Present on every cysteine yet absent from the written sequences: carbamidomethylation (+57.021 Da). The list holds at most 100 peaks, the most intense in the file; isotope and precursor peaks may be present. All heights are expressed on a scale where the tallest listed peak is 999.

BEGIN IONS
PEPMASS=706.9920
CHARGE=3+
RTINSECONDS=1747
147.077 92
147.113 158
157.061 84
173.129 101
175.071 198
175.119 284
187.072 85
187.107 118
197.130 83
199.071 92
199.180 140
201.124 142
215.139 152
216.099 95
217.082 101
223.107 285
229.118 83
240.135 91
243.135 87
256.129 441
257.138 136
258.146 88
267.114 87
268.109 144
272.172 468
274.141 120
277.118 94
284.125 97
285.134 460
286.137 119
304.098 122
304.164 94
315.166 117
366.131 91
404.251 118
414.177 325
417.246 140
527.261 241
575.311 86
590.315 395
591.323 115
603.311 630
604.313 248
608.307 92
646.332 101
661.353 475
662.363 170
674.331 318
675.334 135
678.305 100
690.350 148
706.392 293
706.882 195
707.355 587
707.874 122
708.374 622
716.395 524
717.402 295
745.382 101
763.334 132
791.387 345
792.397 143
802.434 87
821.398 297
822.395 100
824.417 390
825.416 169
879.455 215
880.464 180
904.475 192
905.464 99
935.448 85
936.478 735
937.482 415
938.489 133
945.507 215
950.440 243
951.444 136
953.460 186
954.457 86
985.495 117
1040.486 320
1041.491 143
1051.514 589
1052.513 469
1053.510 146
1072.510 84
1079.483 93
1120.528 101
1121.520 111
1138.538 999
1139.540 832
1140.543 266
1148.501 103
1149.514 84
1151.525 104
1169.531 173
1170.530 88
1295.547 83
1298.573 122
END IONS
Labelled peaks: 147.113 is y1, 404.251 is y3, 590.315 is y5, 661.353 is y6, 824.417 is y7, 953.460 is y8, 1040.486 is y9, 1169.531 is y10, 1298.573 is y11, 285.134 is b2, 414.177 is b3, 527.261 is b4, 674.331 is b5, 821.398 is b6, 950.440 is b7, 1079.483 is b8, 1295.547 is b10, 258.146 is y2-H2O, 935.448 is y8-H2O, 1151.525 is y10-H2O, 1148.501 is b9-H2O, 257.138 is a2, 646.332 is a5, 315.166 is int(GEK), 286.137 is b2 isotope, 591.323 is y5 isotope, 662.363 is y6 isotope, 675.334 is b5 isotope, 822.395 is b6 isotope, 825.416 is y7 isotope, 951.444 is b7 isotope, 954.457 is y8 isotope, 1041.491 is y9 isotope, 1149.514 is b9-H2O isotope, 1170.530 is y10 isotope
Peptide call: FHEIFFEESEYAGEKEK
Assignment confidence: secure, 99%
Other possibilities: nothing close
Modifications: none
Calculated mass: 2117.9582 Da
Observed mass: 2117.954 Da
Residues whose order the peaks leave open: F1-H2, G13-E14, K15-E16

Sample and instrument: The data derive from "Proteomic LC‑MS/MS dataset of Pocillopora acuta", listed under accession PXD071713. The sample derives from Pocillopora acuta. Sample conditions: material: whole larvae (pool of 10); time: stage 4 settler. The enzyme used for digestion was trypsin. Acquired on Q Exactive HF with HCD.